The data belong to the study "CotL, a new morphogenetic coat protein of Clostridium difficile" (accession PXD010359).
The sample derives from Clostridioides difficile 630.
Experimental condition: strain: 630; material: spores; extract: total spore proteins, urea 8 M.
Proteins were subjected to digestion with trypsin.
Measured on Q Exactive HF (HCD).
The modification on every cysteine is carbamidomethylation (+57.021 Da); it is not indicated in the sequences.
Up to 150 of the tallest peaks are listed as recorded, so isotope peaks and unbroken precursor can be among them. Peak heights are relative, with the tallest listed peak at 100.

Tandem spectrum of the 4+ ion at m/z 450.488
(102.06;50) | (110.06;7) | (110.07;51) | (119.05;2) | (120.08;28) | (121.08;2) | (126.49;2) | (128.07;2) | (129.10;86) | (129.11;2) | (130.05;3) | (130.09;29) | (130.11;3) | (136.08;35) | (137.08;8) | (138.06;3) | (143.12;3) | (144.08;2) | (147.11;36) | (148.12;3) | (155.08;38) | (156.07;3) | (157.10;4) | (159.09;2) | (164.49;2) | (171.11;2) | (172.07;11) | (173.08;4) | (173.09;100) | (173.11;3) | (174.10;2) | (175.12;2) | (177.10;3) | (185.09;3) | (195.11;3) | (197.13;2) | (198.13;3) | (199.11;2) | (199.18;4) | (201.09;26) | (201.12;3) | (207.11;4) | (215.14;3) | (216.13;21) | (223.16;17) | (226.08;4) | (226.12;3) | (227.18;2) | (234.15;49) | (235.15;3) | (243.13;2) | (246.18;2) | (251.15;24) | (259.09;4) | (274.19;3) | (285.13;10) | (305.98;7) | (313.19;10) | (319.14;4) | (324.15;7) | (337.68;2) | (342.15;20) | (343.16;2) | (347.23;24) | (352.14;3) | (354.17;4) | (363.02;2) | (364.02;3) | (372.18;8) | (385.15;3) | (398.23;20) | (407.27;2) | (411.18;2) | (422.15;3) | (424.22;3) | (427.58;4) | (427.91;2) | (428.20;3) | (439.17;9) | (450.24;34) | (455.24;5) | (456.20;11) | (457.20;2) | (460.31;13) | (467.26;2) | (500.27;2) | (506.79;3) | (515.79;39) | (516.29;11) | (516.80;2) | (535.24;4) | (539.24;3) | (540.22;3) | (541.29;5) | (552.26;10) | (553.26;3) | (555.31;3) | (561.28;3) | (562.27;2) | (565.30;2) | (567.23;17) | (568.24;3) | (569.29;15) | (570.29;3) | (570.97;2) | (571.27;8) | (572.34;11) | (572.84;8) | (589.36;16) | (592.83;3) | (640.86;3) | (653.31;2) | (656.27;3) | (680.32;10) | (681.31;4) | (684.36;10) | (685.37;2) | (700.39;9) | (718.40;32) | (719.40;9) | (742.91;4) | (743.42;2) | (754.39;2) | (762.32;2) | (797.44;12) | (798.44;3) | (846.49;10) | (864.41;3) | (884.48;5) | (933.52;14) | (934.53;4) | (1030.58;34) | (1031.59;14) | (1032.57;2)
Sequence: AENGFHLPSKEEILSK
Confidence: secure, 99%
Elemental formula: C80H127N21O26 | Calculated mass: 1797.9261 Da | Matched intensity: 71% | Protein: Aminotransferase (aspB, Q18BK6) | Position in protein: 143-158 | Organism: Clostridioides difficile | Order not shown by the fragments: A1-E2, G4-F5
Fragment assignments:
102.06 imm. E
110.07 imm. H
120.08 imm. F
121.08 imm. F+i
129.10 y1-H2O
130.09 y1-NH3
144.08 int. NG-CO
147.11 y1
148.12 y1+i
157.10 int. PS-CO
172.07 int. NG
173.09 a2
174.10 a2+i
185.09 int. PS
199.18 int. IL-CO
201.09 b2
201.12 int. LS
215.14 int. EI-CO
216.13 y2-H2O
223.16 int. HL-CO
227.18 int. IL
234.15 y2
235.15 y2+i
243.13 int. EI
251.15 int. HL
259.09 int. EE
285.13 int. FH
313.19 int. PSK
319.14 int. NGF
342.15 int. GFH
343.16 int. GFH+i
347.23 y3
354.17 int. EEI-H2O
372.18 int. EEI
427.58 y11^3
427.91 y11^3+i
455.24 int. GFHL
456.20 int. NGFH
460.31 y4
467.26 y8^2
500.27 int. KEEI
506.79 y9-H2O^2
515.79 y9^2
516.29 y9^2+i
516.80 y9^2+2i
571.27 int. PSKEE
572.34 y10^2
572.84 y10^2+i
589.36 y5
640.86 y11^2
656.27 b6
684.36 int. PSKEEI
685.37 int. PSKEEI+i
700.39 y6-H2O
718.40 y6
719.40 y6+i
742.91 y13^2
846.49 y7
933.52 y8
934.53 y8+i
1030.58 y9
1031.59 y9+i